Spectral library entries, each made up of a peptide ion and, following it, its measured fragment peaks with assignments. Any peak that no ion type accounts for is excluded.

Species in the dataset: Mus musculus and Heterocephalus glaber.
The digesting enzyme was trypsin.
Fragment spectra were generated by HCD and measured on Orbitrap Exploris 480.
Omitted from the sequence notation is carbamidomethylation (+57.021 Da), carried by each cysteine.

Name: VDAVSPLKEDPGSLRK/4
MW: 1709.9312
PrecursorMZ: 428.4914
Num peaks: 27
129.103 28 y1-18
143.118 25 int. AV-28
147.114 12 y1
157.098 9 int. SP-28
159.077 23 int. DA-28
171.112 12 int. AV
185.092 9 int. SP
187.072 26 int. DA
187.107 20 a2
215.102 12 b2
258.144 9 y7^3+
268.126 9 b3-18
286.140 16 b3
329.207 47 y6^2+
373.175 13 int. KED
413.905 9 y11^3+
515.286 26 y9^2+
560.352 32 y5
571.836 9 y10^2+
583.309 24 int. PLKED
620.355 41 y11^2+
657.404 100 y6
663.875 59 y12^2+
713.409 18 y13^2+
772.430 18 y7
901.482 26 y8
1029.573 15 y9
Match confidence: 0.99

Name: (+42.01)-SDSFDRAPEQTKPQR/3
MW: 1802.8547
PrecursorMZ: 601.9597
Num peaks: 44
120.082 6 immonium F
130.050 15 b1
141.102 8 int. AP-28
169.097 18 int. AP
175.120 17 y1
227.067 27 b2-18
230.151 8 int. TK
245.078 5 b2
258.109 5 int. EQ
304.115 9 a3
314.098 9 b3-18
332.112 12 b3
355.164 5 int. PEQ
370.706 13 y6-17^2+
383.204 9 y3-17
400.230 100 y3
492.270 8 y8^2+
520.606 21 y13^3+
528.329 23 y4
558.946 21 y14^3+
595.958 13 p-18^3+
597.320 7 y10-17^2+
597.825 8 y10-17^2+ isotope
605.839 17 y10^2+
629.374 47 y5
654.844 8 y11-17^2+
663.351 37 y11^2+
728.383 12 y12-17^2+
736.884 49 y12^2+
740.400 6 y6-17
750.309 14 b6
757.429 23 y6
771.396 7 y13-18^2+
771.890 10 y13-17^2+
780.403 60 y13^2+
821.346 24 b7
828.903 7 y14-18^2+
829.400 8 y14-17^2+
837.915 47 y14^2+
983.534 9 y8
1019.445 7 a9
1047.438 29 b9
1175.499 11 b10
1276.550 7 b11
Match confidence: 0.99

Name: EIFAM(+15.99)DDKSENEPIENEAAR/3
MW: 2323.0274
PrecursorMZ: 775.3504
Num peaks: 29
120.081 29 immonium F
175.119 5 y1
191.118 3 int. FA-28
215.139 47 a2
219.113 5 int. FA
243.133 15 b2
244.094 5 int. EN
317.193 10 y3
372.192 13 b3-18
390.203 7 b3
443.230 6 b4-18
446.236 8 y4
450.234 28 y8^2+
560.279 21 y5
671.321 6 y6-18
672.296 7 y6-17
689.322 51 y6
743.866 6 y13^2+
802.407 19 y7
858.891 5 y15^2+
899.459 100 y8
932.412 6 y16^2+
935.931 6 y17-64^2+
967.922 10 y17^2+
1009.456 10 y18-64^2+
1028.488 9 y9
1041.468 7 y18^2+
1142.551 10 y10
1358.621 9 y12
Match confidence: 0.99